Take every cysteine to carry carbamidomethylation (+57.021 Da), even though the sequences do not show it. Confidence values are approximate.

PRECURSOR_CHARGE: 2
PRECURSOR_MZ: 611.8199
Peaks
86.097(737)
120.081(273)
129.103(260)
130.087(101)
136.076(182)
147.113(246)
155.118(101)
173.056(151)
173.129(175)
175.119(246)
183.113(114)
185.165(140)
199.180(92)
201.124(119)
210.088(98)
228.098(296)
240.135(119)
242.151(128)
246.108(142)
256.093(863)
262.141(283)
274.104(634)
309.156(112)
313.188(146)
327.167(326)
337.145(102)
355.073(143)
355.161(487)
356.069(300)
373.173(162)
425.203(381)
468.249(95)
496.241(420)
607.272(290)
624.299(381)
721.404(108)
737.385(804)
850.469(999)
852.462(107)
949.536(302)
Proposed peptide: DGTVLLQAYDK 0.99
Theoretical neutral mass: 1221.6241 Da | Mass error: +0.9 ppm | Share of listed intensity explained: 77% | Bond coverage: 9 of 10 | Organism: Sordaria macrospora | Neutral mass: 1221.625 Da | Order not shown by the fragments: D1-G2
Peaks accounted for:
- L/I immonium, 86.10
- y1-H2O, 129.10
- y1-NH3, 130.09
- Y immonium, 136.08
- y1, 147.11
- b2, 173.06
- int(TV-CO), 173.13
- int(TV-H2O), 183.11
- int(TV), 201.12
- int(LQ), 242.15
- a3, 246.11
- b3-H2O, 256.09
- y2, 262.14
- b3, 274.10
- int(LQA), 313.19
- b4-H2O, 355.16
- b4, 373.17
- y3, 425.20
- b5-H2O, 468.25
- y4, 496.24
- y5-NH3, 607.27
- y5, 624.30
- y6, 737.39
- y7, 850.47
- y8, 949.54

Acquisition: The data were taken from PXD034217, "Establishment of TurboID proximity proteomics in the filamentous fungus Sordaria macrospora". Sample origin: Sordaria macrospora. The sample: material: mycelium; medium: Sordaria Westergaard's medium with 50 nM biotin and 40 mg/L arginine; time: 4 days growth; treatment: biotin boost 10 µM, 30 min; extract: biotin affinity purification (Strep-Tactin). Proteins were cut into peptides with trypsin. Analysis was carried out on Q Exactive HF. Where isotope peaks gave a fragment's charge, it was converted to its singly charged m/z.